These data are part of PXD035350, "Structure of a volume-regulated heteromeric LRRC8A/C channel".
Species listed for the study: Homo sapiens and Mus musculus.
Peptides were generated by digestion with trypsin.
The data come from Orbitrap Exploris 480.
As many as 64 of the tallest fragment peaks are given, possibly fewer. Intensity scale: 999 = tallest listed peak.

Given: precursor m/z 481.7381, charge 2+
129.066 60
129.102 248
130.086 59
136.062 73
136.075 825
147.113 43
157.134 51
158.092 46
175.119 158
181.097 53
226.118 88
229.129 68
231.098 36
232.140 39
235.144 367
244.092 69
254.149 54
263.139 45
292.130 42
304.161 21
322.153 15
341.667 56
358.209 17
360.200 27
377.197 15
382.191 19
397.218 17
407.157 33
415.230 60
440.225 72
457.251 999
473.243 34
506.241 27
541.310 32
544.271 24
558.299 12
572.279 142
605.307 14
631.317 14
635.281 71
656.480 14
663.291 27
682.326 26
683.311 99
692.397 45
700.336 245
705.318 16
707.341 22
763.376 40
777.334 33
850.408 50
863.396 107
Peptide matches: {"VYQDPQGR": "99%"}
Modified residues: none | Molecular formula: C41H63N13O14 | Theoretical neutral mass: 961.4617 Da | Explained intensity: 73% | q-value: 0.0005 | Measured neutral mass: 961.462 Da | Order not shown by the fragments: none
Peak identities: immonium Y = 136.075, y1-NH3 = 158.092, y1 = 175.119, int PQ = 226.118, y4^2+ = 229.129, y2 = 232.140, a2 = 235.144, int QD = 244.092, b2 = 263.139, int YQ = 292.130, y6-H2O^2+ = 341.667, y3 = 360.200, int YQD = 407.157, y4-NH3 = 440.225, y4 = 457.251, y5 = 572.279, y6-H2O = 682.326, y6-NH3 = 683.311, y6 = 700.336, y7 = 863.396